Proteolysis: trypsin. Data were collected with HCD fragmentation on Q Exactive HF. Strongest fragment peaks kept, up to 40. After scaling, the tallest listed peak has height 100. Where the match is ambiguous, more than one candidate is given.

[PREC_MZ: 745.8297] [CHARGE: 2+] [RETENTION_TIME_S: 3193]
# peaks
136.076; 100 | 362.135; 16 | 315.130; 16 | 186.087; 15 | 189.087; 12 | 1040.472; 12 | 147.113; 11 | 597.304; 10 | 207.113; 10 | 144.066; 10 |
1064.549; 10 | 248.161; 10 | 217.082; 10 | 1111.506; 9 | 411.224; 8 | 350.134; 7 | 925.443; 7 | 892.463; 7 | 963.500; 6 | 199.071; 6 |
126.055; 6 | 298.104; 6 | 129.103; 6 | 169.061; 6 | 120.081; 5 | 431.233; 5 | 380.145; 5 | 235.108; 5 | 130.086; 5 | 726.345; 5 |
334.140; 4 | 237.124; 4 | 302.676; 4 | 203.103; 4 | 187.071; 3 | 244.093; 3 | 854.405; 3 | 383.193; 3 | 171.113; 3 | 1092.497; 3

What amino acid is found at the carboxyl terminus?
Lysine (K)

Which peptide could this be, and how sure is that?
{"DTYADAQEWYTK": "almost certain, 99%"}

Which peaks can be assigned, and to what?
129.103 (y1-H2O), 130.086 (y1-NH3), 136.076 (imm. Y), 147.113 (y1), 187.071 (internal-AD), 189.087 (a2), 199.071 (b2-H2O), 207.113 (internal-YA-CO), 217.082 (b2), 235.108 (internal-YA), 248.161 (y2), 315.130 (internal-DAQ), 350.134 (internal-YAD), 362.135 (b3-H2O), 380.145 (b3), 411.224 (y3), 597.304 (y4), 726.345 (y5), 854.405 (y6), 925.443 (y7), 1040.472 (y8), 1111.506 (y9)

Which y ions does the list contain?
y1, y2, y3, y4, y5, y6, y7, y8 and y9.